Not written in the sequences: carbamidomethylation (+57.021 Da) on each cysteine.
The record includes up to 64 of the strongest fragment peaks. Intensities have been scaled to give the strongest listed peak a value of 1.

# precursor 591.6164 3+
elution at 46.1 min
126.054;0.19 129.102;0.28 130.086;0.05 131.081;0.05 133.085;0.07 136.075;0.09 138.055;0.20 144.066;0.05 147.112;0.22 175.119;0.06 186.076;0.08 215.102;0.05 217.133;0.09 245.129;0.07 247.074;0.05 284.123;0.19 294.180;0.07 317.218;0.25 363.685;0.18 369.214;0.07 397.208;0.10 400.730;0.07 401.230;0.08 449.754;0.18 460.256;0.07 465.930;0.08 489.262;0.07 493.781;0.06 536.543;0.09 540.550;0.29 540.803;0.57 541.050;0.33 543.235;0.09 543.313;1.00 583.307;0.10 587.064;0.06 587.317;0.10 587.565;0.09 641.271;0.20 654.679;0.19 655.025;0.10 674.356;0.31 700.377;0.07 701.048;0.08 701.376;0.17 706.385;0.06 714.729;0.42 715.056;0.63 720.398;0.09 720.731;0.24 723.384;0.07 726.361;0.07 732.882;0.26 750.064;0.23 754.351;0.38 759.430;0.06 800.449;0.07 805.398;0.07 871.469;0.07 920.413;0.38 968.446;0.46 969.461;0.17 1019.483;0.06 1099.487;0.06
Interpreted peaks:
m/z 147.112: y1
m/z 317.218: y3
m/z 543.313: y5
m/z 674.356: y6
m/z 805.398: y7
m/z 920.413: y8
m/z 1019.483: y9
m/z 641.271: b6
m/z 754.351: b7
m/z 968.446: b9
m/z 1099.487: b10
m/z 129.102: y1-H2O
m/z 130.086: y1-NH3
m/z 131.081: a2
m/z 726.361: a7
m/z 284.123: internal-PEG
m/z 397.208: internal-PEGI
Ranking:
* ASVMHDIVDMMPEGIK: 0.99
PTMs: none | Elemental formula: C75H125N19O24S3 | Calculated monoisotopic mass: 1771.8307 Da | Share of listed intensity explained: 38% | Bond coverage: 8 of 15 | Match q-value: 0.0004 | Protein: Pre-mRNA-processing-splicing factor 8 (NEZAVI_LOCUS14551, A0A9P0HPM2) | Position in protein: 737-752 | Neutral mass: 1771.827 Da

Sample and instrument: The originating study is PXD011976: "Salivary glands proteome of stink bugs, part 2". This one is from Nezara viridula. Conditions of this sample: material: salivary glands; sex and stage: mature female; extract: soluble protein extract, trypsin digest. Proteins were subjected to digestion with trypsin. For these measurements the instrument was Q Exactive Plus.